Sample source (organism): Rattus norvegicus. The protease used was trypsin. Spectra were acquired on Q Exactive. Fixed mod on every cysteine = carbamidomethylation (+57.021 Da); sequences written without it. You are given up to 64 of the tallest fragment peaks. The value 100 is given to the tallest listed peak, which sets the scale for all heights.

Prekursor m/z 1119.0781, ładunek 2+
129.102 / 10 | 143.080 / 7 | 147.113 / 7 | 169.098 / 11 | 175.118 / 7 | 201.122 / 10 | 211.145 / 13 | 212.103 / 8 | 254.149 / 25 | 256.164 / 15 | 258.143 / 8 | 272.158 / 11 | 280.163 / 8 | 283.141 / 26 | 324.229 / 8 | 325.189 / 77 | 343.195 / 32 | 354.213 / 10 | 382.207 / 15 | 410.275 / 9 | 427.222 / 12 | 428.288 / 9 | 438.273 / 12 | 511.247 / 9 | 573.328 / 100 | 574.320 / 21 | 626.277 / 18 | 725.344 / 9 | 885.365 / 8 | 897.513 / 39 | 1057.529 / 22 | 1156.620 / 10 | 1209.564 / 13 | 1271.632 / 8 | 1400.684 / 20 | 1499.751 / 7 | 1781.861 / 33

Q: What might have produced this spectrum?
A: AALSLPANVEDVCPNIPSLEK [very high]

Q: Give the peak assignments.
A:
129.102 → y1-H2O
143.080 → b2
147.113 → y1
169.098 → internal PA
201.122 → internal LS
211.145 → internal LP
212.103 → internal PN
256.164 → b3
258.143 → y2-H2O
283.141 → internal PAN
325.189 → b4-H2O
343.195 → b4
382.207 → internal PANV
427.222 → internal PSLE
438.273 → b5-H2O
573.328 → y5
626.277 → internal PANVED
897.513 → y8
1057.529 → y9
1156.620 → y10
1271.632 → y11
1400.684 → y12
1499.751 → y13
1781.861 → y16

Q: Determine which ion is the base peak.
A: Ion y5 is the peak at m/z 573.328: the last 5 residues (PSLEK), charge 1+.